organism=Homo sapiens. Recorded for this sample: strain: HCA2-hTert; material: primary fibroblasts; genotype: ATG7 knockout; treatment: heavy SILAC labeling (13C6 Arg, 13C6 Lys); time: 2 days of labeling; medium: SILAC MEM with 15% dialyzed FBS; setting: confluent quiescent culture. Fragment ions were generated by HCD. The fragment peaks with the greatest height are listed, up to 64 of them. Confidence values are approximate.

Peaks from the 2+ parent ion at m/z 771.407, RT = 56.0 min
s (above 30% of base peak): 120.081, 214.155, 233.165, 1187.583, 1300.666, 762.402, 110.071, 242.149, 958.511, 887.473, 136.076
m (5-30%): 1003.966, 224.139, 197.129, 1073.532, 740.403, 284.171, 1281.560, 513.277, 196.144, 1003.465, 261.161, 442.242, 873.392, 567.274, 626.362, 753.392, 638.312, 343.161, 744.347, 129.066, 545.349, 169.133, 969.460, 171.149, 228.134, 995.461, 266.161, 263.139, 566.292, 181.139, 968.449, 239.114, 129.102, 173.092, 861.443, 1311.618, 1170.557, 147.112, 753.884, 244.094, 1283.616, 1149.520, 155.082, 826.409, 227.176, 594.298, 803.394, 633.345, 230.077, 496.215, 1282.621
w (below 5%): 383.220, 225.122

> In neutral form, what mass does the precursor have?
It comes to 1540.799 Da, via (m/z − 1.00728) × 2.

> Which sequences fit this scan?
1. QIINDAFNLASAHK, probability 99%

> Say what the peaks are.
- 110.071: imm H
- 120.081: imm F
- 129.102: y1-H2O
- 147.112: y1
- 214.155: a2
- 224.139: b2-H2O
- 225.122: b2-NH3
- 227.176: internal-II
- 228.134: internal-IN
- 230.077: internal-ND
- 242.149: b2
- 266.161: y2-H2O
- 284.171: y2
- 343.161: internal-IND
- 442.242: y4
- 513.277: y5
- 566.292: b5-H2O
- 567.274: b5-NH3
- 594.298: y11(2+)
- 626.362: y6
- 638.312: b6-NH3
- 740.403: y7
- 762.402: p-H2O(2+)
- 887.473: y8
- 958.511: y9
- 1073.532: y10
- 1300.666: y12